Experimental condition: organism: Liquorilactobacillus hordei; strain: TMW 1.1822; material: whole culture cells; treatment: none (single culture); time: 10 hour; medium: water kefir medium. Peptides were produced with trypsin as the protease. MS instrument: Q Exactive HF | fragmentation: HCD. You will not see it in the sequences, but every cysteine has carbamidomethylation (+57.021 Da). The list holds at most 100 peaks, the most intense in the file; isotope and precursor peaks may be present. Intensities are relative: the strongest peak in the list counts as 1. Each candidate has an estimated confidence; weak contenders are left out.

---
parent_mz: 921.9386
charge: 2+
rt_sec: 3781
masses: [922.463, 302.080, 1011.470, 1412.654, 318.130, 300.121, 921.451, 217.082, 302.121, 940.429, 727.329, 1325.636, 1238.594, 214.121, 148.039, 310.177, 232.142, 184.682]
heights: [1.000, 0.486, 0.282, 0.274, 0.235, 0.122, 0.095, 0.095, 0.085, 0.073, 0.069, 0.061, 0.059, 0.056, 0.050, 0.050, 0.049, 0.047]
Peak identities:
217.082 b2
300.121 b3-H2O
310.177 y2
318.130 b3
727.329 y6
940.429 y8
1011.470 y9
1238.594 y11
1325.636 y12
1412.654 y13
Matches: {"SETISSNIANVNTSDYK": "99%"}
PTMs: none | Molecular formula: C76H123N21O32 | Error: -0.9 ppm | Backbone bonds with an ion: 9 of 16 | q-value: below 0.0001 | Observed mass: 1841.863 Da